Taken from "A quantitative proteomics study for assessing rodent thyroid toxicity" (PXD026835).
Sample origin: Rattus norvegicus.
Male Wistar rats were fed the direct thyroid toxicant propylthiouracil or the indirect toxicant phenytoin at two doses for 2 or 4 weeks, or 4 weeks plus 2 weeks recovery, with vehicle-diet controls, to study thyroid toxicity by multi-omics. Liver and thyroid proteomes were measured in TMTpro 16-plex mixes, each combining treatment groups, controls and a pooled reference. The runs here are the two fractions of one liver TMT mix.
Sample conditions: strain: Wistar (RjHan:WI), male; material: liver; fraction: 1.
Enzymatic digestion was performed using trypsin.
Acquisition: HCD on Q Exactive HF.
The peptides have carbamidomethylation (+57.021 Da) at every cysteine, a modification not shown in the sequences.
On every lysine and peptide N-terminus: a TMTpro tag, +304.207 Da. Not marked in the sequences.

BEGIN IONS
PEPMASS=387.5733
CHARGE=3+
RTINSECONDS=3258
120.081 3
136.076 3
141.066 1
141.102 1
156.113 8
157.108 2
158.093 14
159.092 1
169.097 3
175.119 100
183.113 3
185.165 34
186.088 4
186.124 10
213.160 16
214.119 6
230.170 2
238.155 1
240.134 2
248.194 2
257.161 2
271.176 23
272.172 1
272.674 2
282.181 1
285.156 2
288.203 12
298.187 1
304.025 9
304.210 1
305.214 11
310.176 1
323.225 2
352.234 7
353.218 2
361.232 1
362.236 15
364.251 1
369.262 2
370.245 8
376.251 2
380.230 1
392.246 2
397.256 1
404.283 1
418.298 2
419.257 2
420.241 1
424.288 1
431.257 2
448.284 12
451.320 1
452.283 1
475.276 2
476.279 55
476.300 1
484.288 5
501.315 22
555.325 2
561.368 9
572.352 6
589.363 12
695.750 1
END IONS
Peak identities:
y1: 175.119
y2: 288.203
y4: 501.315
y5: 572.352
b1: 362.236
b2: 476.279
b3: 589.363
y1-H2O: 157.108
y1-NH3: 158.093
y2-NH3: 271.176
y3-H2O: 369.262
y3-NH3: 370.245
y4-NH3: 484.288
y5-NH3: 555.325
a2: 448.284
a3: 561.368
VI-CO internal: 185.165
AN internal: 186.088
NV-CO internal: 186.124
VI internal: 213.160
NV internal: 214.119
ANV internal: 285.156
whole tag: 305.214
Peptide call: GNLANVIR
Certainty: very high, 99%
Modified residues: only the fixed ones | Formula: C44[13C]7H90N14[15N]2O14 | Precursor mass error: -1.5 ppm | Cleavages seen: 6 of 7 | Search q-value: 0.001 | Order not shown by the fragments: N5-V6